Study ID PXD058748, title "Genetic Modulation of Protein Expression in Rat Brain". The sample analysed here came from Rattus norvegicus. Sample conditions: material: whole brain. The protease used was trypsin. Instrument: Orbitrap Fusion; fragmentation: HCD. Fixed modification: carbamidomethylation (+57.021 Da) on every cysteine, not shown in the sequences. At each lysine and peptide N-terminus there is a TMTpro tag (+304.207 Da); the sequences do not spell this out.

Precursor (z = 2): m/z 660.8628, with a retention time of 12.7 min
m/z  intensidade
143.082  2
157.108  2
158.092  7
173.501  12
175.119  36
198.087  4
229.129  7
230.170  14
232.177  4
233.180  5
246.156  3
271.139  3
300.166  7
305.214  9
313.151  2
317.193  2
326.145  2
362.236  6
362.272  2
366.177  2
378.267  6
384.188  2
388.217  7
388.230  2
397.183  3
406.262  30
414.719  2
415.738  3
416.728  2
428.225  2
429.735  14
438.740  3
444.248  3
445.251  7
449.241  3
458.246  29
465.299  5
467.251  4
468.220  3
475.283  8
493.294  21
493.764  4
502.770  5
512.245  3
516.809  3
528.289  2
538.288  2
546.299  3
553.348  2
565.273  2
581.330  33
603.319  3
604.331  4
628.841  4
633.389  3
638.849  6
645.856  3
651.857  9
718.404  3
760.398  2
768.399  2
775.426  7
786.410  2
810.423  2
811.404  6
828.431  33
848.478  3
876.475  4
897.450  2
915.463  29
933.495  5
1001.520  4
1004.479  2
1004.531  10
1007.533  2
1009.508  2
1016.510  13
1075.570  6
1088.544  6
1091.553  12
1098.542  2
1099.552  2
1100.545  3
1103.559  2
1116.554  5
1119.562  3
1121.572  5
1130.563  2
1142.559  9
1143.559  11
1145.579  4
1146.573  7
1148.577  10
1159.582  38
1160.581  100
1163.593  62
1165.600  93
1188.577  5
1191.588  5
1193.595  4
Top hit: TSPAGGTGAAAR
Confidence in the match: 99%
Molecular formula: C48[13C]7H94N16[15N]2O19
Precursor mass error: -0.6 ppm
Backbone bonds with an ion: 9 of 11
From protein: Shisa family member 7 (Shisa7, D3ZPJ0)
Matched peaks:
y1-H2O: 157.11
y1-NH3: 158.09
y1: 175.12
y2-NH3: 229.13
y2: 246.16
internal-GAAA: 271.14
y3-NH3: 300.17
cleaved tag: 305.21
internal-SPAG: 313.15
y3: 317.19
a1: 378.27
internal-PAGGT: 384.19
y4: 388.23
b1: 406.26
y10(2+): 414.72
y5-NH3: 428.23
y5: 445.25
a2: 465.30
b2-H2O: 475.28
b2: 493.29
y6-H2O: 528.29
y6: 546.30
y7: 603.32
precursor-H2O(2+): 651.86
b5: 718.40
b6: 775.43
y10-H2O: 810.42
y10-NH3: 811.40
y10: 828.43
a7: 848.48
b7: 876.48
y11-H2O: 897.45
y11: 915.46
b8: 933.50
b9: 1004.53
b10: 1075.57